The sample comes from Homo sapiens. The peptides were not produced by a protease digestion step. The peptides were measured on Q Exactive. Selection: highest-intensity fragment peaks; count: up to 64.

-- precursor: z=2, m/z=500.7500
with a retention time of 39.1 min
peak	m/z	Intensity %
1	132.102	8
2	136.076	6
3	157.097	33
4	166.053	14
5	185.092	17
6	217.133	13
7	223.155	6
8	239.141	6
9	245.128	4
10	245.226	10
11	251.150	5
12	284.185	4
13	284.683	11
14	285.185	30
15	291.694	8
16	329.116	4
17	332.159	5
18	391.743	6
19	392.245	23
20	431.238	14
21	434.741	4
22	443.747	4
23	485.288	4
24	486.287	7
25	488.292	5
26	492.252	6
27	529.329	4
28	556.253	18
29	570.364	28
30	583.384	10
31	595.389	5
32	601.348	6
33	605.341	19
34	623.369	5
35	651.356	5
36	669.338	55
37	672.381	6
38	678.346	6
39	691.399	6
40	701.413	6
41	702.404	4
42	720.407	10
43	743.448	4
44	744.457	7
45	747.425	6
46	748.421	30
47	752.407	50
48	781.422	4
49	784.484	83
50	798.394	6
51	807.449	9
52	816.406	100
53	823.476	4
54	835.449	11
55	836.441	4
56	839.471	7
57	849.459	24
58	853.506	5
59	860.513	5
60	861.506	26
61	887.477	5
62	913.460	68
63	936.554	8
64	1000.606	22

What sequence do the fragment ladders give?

With m/z 500.7500 and charge 2+, the precursor has a neutral mass of 999.485 Da.

Start at 19.018 (water plus a proton) and follow the y series from the C-terminus:
y1 166.053: +147.035 = M(+15.99)
y2 329.116: +163.063 = Y
y4 556.253: +227.137 = tentatively A + R, or L/I + N, or Q + V, order unknown
y5 669.338: +113.085 = L/I
y6 816.406: +147.068 = F
y7 913.460: +97.054 = P
From the last y ion up to MH+: 87.03 = S

The b series goes from the N-terminus, and its starting value is a proton (1.007):
b2 185.092: +184.085 = tentatively P + S, order unknown
b3 332.159: +147.067 = F
b5 601.348: +269.189 = tentatively L/I + R, order unknown
b6 672.381: +71.033 = A
b7 835.449: +163.068 = Y
Whole peptide (MH+, less water) minus the last b ion: 147.03 = M(+15.99)

Joining the ladders at b 601.348 and y 556.253: 156.10 = R

The peptide that matches is SPFLRAYM[Oxidation], with a calculated mass of 999.485 Da. These steps cannot tell L from I.

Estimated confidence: near certain, 99%
Explained peaks: 136.076 [imm. Y], 157.097 [a(2)], 166.053 [y(1)], 185.092 [b(2)], 329.116 [y(2)], 332.159 [b(3)], 492.252 [y(4)-CH4SO], 556.253 [y(4)], 601.348 [b(5)], 605.341 [y(5)-CH4SO], 669.338 [y(5)], 672.381 [b(6)], 752.407 [y(6)-CH4SO], 807.449 [a(7)], 816.406 [y(6)], 835.449 [b(7)], 849.459 [y(7)-CH4SO], 913.460 [y(7)]